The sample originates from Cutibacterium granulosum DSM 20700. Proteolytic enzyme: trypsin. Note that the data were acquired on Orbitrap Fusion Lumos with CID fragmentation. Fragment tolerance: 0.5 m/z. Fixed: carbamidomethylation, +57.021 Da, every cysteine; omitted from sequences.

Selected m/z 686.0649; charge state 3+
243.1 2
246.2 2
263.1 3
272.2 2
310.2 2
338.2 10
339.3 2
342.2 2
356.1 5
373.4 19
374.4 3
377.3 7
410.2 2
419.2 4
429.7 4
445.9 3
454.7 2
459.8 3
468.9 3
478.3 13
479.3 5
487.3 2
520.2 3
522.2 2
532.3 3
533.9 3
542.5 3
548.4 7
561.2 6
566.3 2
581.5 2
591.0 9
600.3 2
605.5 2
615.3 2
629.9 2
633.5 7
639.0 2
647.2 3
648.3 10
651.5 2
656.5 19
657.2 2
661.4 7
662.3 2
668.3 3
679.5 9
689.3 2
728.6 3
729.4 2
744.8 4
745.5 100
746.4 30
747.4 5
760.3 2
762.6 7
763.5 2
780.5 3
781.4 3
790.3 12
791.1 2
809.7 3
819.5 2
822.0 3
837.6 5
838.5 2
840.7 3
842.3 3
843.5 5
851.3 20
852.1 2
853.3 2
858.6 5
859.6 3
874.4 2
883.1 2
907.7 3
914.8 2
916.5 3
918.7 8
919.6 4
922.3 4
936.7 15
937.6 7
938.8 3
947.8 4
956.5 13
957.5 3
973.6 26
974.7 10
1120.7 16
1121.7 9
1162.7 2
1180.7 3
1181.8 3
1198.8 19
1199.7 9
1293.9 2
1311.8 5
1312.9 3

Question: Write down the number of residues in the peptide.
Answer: It has 19 residues.

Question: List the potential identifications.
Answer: EILPLLTGVFDLPGLTMVK
Match confidence: 99%

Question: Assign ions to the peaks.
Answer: 246.2 -> y(2); 338.2 -> b(3)-18; 373.4 -> y(7)^2+; 377.3 -> y(3); 468.9 -> b(9)^2+; 478.3 -> y(4); 479.3 -> y(4) 13C; 487.3 -> y(9)^2+; 548.4 -> b(5)-18; 591.0 -> b(11)-18^2+; 648.3 -> y(6); 656.5 -> b(12)^2+; 661.4 -> b(6)-18; 662.3 -> b(6)-18 13C; 679.5 -> b(6); 745.5 -> y(7); 746.4 -> y(7) 13C; 780.5 -> b(7); 790.3 -> b(15)^2+; 819.5 -> b(8)-18; 837.6 -> b(8); 838.5 -> b(8) 13C; 851.3 -> y(16)^2+; 858.6 -> y(8); 859.6 -> y(8) 13C; 918.7 -> b(9)-18; 919.6 -> b(9)-18 13C; 936.7 -> b(9); 937.6 -> b(9) 13C; 973.6 -> y(9); 974.7 -> y(9) 13C; 1120.7 -> y(10); 1121.7 -> y(10) 13C; 1180.7 -> b(11)-18; 1198.8 -> b(11); 1199.7 -> b(11) 13C; 1311.8 -> b(12); 1312.9 -> b(12) 13C

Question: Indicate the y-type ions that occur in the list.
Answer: y2, y3, y4, y6, y7, y8, y9, y10 and y16.

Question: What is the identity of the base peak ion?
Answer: The ion at m/z 745.5 is y(7), corresponding to the last 7 residues (PGLTMVK), charge 1+.

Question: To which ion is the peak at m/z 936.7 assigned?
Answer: For m/z 936.7, the assignment is b(9): the first 9 residues (EILPLLTGV), charge 1+.

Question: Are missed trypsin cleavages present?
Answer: No, none.